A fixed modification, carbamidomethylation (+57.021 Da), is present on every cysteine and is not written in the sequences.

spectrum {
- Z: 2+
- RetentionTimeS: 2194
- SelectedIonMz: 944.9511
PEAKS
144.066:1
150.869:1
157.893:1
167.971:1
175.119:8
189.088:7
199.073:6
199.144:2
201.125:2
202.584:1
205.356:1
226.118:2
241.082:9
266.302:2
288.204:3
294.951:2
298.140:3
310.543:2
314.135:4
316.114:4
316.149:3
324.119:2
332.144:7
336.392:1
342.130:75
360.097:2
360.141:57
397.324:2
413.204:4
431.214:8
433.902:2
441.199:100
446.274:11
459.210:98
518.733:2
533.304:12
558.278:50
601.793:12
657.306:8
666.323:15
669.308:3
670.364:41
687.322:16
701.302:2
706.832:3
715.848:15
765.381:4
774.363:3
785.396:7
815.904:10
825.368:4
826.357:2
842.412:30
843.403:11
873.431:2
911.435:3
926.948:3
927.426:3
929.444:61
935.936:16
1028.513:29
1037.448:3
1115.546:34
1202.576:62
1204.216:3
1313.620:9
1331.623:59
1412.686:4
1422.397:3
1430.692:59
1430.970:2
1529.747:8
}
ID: [Acetyl]-TDTVVESSVSGDHSGTLR (confidence 99%)
Calculated mass: 1887.8810 Da; Precursor mass error: +3.5 ppm; Matched intensity: 90%; Cleavages seen: 16 of 17; Organism: Homo sapiens; Observed mass: 1887.888 Da
Assigned peaks:
b(4)-H2O 441.199
b(4) 459.210
b(3)-H2O 342.130
y(12) 1202.576
y(9) 929.444
y(14) 1430.692
y(13) 1331.623
b(3) 360.141
b(5) 558.278
y(6) 670.364
y(11) 1115.546
y(8) 842.412
y(10) 1028.513
parent-H2O++ 935.936
b(6) 687.322
y(14)++ 715.848
y(12)++ 601.793
y(5) 533.304
y(4) 446.274
y(16)++ 815.904
y(13)-H2O 1313.620
b(2)-H2O 241.082
y(13)-H2O++ 657.306
y(1) 175.119
y(15) 1529.747
a(4) 431.214
a(3) 332.144
y(7) 785.396
y(15)++ 765.381
y(14)-H2O 1412.686
y(9)-H2O 911.435
internal DTV 316.149
internal DTV-H2O 298.140
y(2) 288.204
b(6)-H2O 669.308
internal TV 201.125
internal VV 199.144
b(1) 144.066

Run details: Sample: Homo sapiens. The proteins had been digested by trypsin. Fragmentation technique: HCD.